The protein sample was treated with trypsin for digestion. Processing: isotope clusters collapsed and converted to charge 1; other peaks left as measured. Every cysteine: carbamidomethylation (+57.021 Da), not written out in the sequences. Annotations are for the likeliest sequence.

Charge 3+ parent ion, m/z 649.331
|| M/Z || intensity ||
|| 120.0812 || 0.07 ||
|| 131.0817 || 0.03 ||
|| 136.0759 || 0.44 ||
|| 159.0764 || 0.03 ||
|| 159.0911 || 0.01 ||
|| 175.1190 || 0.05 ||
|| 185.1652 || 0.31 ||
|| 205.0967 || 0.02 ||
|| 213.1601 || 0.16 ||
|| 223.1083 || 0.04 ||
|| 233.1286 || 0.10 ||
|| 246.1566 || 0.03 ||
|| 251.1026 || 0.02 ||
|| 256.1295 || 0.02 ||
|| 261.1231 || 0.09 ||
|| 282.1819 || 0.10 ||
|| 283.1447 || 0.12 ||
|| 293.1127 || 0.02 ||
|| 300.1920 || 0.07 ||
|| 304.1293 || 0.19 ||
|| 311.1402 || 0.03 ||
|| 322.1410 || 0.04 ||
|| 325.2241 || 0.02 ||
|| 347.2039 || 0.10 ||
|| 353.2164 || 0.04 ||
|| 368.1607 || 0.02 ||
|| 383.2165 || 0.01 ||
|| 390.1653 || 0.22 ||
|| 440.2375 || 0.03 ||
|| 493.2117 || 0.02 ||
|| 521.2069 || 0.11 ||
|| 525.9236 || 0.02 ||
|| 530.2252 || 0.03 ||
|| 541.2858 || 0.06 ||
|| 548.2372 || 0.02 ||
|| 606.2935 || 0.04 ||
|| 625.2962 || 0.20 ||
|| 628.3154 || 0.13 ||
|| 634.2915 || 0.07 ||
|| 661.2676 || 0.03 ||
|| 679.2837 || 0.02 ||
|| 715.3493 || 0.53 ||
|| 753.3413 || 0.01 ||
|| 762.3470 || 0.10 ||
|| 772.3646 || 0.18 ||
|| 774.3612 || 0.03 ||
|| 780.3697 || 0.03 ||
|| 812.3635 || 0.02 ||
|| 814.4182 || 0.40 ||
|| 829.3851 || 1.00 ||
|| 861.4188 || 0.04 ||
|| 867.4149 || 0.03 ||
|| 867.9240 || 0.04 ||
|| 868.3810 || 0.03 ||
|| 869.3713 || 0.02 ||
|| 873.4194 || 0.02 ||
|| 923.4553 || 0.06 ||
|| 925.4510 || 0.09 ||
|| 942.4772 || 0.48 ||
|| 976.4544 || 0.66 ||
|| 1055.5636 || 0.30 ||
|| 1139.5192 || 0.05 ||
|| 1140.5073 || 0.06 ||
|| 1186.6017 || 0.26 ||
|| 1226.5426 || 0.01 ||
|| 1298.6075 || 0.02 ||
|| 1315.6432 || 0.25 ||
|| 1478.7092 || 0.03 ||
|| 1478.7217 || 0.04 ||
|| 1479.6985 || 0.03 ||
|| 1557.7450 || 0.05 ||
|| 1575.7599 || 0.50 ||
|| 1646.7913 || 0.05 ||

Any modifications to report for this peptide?
No, none.

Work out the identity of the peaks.
131.0817 (internal-SA-CO), 136.0759 (Y immonium), 159.0764 (internal-SA), 175.1190 (y1), 185.1652 (a2), 213.1601 (b2), 233.1286 (internal-PY-CO), 246.1566 (y2), 256.1295 (internal-SAP), 261.1231 (internal-PY), 282.1819 (b3-H2O), 293.1127 (internal-YE), 300.1920 (b3), 353.2164 (b4-H2O), 383.2165 (y3), 390.1653 (internal-PYE), 440.2375 (y4), 521.2069 (internal-PYEM), 541.2858 (y5), 628.3154 (y6), 634.2915 (internal-PYEML), 715.3493 (y7), 762.3470 (internal-PYEMLQ), 814.4182 (y8), 867.4149 (y16^2), 867.9240 (y16^2 iso1), 873.4194 (b8-H2O), 925.4510 (y9-NH3), 942.4772 (y9), 1055.5636 (y10), 1186.6017 (y11), 1298.6075 (y12-NH3), 1315.6432 (y12), 1478.7092 (y13), 1557.7450 (y14-H2O), 1575.7599 (y14), 1646.7913 (y15)

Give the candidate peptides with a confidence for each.
* VLSAPYEMLQVSSTGHAR | very strong

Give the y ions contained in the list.
y1, y2, y3, y4, y5, y6, y7, y8, y9, y10, y11, y12, y13, y14, y15 and y16.

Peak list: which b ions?
b2 and b3.

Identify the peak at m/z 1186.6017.
The peak at m/z 1186.6017 is the ion y11, which here means the last 11 residues (MLQVSSTGHAR), charge 1+.